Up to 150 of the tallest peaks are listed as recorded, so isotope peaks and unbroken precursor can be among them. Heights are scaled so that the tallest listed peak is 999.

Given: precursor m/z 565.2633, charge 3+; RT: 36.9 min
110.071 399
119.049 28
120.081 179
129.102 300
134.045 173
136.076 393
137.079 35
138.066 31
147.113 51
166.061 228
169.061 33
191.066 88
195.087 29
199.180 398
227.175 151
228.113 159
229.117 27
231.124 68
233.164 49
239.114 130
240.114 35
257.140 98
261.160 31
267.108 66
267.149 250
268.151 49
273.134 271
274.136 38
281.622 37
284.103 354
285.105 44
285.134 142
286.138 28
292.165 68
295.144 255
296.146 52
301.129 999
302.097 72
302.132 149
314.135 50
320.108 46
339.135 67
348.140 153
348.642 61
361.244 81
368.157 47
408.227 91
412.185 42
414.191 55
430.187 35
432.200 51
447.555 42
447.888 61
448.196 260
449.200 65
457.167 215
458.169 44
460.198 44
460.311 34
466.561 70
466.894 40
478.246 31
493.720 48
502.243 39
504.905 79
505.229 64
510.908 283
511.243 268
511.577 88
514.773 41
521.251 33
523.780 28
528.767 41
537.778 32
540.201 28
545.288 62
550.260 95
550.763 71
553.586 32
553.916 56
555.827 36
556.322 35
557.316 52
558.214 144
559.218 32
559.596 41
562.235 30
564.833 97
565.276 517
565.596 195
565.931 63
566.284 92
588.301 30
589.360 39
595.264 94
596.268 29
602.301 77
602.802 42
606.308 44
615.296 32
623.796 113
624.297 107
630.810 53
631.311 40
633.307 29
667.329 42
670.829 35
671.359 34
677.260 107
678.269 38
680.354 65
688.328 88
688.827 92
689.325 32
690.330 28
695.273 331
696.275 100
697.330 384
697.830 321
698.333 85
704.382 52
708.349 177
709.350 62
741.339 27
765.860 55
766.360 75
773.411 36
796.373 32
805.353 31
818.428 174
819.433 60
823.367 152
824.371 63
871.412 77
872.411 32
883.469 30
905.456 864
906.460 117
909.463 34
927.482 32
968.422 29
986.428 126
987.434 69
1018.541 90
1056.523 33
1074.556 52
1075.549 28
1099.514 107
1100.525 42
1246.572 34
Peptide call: YHFFLYKHTHEGD
Assignment confidence: almost certain
Not ruled out: none
Mods: none; Mass error: -0.2 ppm; Share of listed intensity explained: 60%; Protein: Twinfilin-2 (TWF2, Q6IBS0); Residues: 236-248; Organism: Homo sapiens; Measured neutral mass: 1692.768 Da
Ions assigned: 110.071 = imm(H); 120.081 = imm(F); 134.045 = y1+; 136.076 = imm(Y); 137.079 = imm(Y) iso1; 191.066 = y2+; 233.164 = internal FL-CO; 239.114 = internal HT; 240.114 = internal HT iso1; 257.140 = internal HF-CO; 261.160 = internal FL; 267.108 = internal HE; 267.149 = internal FF-CO; 268.151 = internal FF-CO iso1; 273.134 = a2+; 274.136 = a2+ iso1; 285.134 = internal HF; 286.138 = internal HF iso1; 292.165 = internal YK; 295.144 = internal FF; 296.146 = internal FF iso1; 301.129 = b2+; 302.097 = y3-H2O+; 302.132 = b2+ iso1; 320.108 = y3+; 339.135 = y6-H2O++; 348.140 = y6++; 348.642 = y6++ iso1; 368.157 = internal THE; 408.227 = internal FFL; 412.185 = y7++; 430.187 = b3-H2O+; 432.200 = internal HFF; 448.196 = b3+; 449.200 = b3+ iso1; 457.167 = y4+; 458.169 = y4+ iso1; 493.720 = y8++; 510.908 = y12+++; 511.243 = y12+++ iso1; 511.577 = y12+++ iso2; 540.201 = y5-H2O+; 545.288 = internal HFFL; 550.260 = y9++; 550.763 = y9++ iso1; 558.214 = y5+; 559.218 = y5+ iso1; 595.264 = b4+; 596.268 = b4+ iso1; 623.796 = y10++; 624.297 = y10++ iso1; 677.260 = y6-H2O+; 678.269 = y6-H2O+ iso1; 680.354 = a5+; 688.328 = y11-H2O++; 688.827 = y11-H2O++ iso1; 689.325 = y11-H2O++ iso2; 695.273 = y6+; 696.275 = y6+ iso1; 697.330 = y11++; 697.830 = y11++ iso1; 698.333 = y11++ iso2; 708.349 = b5+; 709.350 = b5+ iso1; 765.860 = y12++; 766.360 = y12++ iso1; 805.353 = y7-H2O+; 823.367 = y7+; 824.371 = y7+ iso1; 871.412 = b6+; 872.411 = b6+ iso1; 968.422 = y8-H2O+; 986.428 = y8+; 987.434 = y8+ iso1; 1099.514 = y9+; 1100.525 = y9+ iso1; 1246.572 = y10+

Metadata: Organism: Homo sapiens. Fragmentation technique: HCD.